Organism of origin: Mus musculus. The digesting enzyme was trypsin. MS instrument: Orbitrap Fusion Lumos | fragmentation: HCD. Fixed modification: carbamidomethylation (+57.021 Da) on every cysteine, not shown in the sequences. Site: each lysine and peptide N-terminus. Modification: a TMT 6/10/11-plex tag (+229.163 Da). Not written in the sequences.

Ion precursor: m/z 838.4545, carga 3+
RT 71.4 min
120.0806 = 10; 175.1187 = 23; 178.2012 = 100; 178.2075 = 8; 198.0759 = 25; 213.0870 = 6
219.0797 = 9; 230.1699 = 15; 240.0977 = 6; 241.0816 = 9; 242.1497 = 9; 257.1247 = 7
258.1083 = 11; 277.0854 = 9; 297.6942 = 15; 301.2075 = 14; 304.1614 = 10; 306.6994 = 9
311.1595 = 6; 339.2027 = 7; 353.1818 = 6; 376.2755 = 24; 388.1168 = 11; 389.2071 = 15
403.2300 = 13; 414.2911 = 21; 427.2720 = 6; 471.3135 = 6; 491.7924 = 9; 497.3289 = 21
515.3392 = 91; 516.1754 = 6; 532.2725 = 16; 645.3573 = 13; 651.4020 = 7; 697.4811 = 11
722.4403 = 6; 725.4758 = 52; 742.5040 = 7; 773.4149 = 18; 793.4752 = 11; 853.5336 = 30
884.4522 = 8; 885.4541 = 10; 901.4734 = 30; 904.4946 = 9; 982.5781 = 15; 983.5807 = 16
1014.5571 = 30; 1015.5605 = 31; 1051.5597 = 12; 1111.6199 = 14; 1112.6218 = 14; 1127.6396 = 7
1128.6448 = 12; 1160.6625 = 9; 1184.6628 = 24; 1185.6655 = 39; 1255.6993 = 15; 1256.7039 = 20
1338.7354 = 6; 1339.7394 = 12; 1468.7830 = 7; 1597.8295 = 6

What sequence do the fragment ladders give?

The precursor ion (m/z 838.4545, charge 3+) has a neutral mass of 2512.342 Da.

y ladder, read from the C-terminal end, beginning with water plus a proton (19.018):
y1 175.1187: +156.1009 = R
y2 304.1614: +129.0427 = E
y3 403.2300: +99.0686 = V
y4 532.2725: +129.0425 = E
y5 645.3573: +113.0848 = L/I
y6 773.4149: +128.0576 = Q
y7 901.4734: +128.0585 = Q
y8 1014.5571: +113.0837 = L/I
y9 1127.6396: +113.0825 = L/I
y10 1184.6628: +57.0232 = G
y11 1255.6993: +71.0365 = A
Interval from the last y ion to the full peptide (MH+): 1257.65 = a stretch of undetermined residues

b ladder, read from the N-terminal end, beginning with a proton (1.007):
b1 301.2075: +300.2002 = A with the terminal +229.16
b2 414.2911: +113.0836 = L/I
b3 515.3392: +101.0481 = T
b5 725.4758: +210.1366 = maybe L/I + P; order not shown
b6 853.5336: +128.0578 = Q
b7 982.5781: +129.0445 = E
b8 1111.6199: +129.0418 = E

Given the precursor mass, the b ion at 1111.6199 and the y ion at 1255.6993 break bonds that are 147.04 apart: M(+15.99)

What the steps support is ALT[210.1366]QEEM(ox)AGLLQQLEVER; they leave the rest open. L = Leu or Ile.

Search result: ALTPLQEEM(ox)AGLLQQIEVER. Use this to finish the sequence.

210.1366 Da is PL, whose residues add up to 210.137.
Calculated mass 2512.341 Da; observed 2512.342 Da.

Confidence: 99%
Fragment annotation: y1 175.1187; y2 304.1614; y3 403.2300; y4 532.2725; y5 645.3573; y6 773.4149; y7 901.4734; y8 1014.5571; y9 1127.6396; y10 1184.6628; y11 1255.6993; b1 301.2075; b2 414.2911; b3 515.3392; b5 725.4758; b6 853.5336; b7 982.5781; b8 1111.6199; y7-NH3 884.4522; y12-CH4SO 1338.7354; b3-H2O 497.3289; a5 697.4811; internal M(ox)A 219.0797; internal QE-H2O 240.0977; internal LQ 242.1497; internal QQ 257.1247; internal QE 258.1083; internal EM(ox) 277.0854; internal PLQ 339.2027; intact tag 230.1699; b7 M+1 983.5807; y8 M+1 1015.5605; b8 M+1 1112.6218; y11 M+1 1256.7039